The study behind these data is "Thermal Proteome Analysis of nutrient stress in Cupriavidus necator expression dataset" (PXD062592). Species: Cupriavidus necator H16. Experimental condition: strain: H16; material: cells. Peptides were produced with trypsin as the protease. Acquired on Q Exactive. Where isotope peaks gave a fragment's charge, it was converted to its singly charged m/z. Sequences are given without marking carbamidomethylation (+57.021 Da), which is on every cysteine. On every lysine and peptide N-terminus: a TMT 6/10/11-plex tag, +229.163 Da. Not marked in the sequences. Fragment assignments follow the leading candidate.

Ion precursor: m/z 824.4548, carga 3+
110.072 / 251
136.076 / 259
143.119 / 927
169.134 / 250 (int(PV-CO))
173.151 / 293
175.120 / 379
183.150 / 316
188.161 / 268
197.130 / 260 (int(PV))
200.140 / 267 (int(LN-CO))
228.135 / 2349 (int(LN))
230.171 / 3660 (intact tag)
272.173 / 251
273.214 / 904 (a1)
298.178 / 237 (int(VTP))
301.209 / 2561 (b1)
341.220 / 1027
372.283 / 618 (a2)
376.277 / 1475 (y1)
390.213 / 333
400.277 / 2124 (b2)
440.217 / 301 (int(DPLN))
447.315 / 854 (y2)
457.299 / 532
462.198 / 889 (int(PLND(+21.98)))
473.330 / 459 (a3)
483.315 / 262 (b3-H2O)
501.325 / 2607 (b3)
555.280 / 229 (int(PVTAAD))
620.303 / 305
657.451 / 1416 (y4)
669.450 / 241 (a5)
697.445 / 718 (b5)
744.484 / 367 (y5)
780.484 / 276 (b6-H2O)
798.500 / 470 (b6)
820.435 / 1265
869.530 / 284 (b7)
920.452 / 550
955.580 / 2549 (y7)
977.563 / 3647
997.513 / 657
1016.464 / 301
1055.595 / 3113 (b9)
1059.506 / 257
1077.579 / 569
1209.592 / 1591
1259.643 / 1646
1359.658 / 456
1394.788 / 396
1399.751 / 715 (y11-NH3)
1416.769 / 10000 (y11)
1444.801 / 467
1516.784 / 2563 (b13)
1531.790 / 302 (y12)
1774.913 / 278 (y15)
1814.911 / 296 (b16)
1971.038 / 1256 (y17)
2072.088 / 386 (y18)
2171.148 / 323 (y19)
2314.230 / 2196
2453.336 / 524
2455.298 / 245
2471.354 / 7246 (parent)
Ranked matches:
1. AVTPVTAADPLNDPNSPLAK and a sodium ion in place of a proton (+21.982 Da), position not fixed by the fragments (0.90)
Protein: Peptidoglycan-associated lipoprotein (opcL, Q0K7W6); Protein positions: 44-63; Taxon: Cupriavidus necator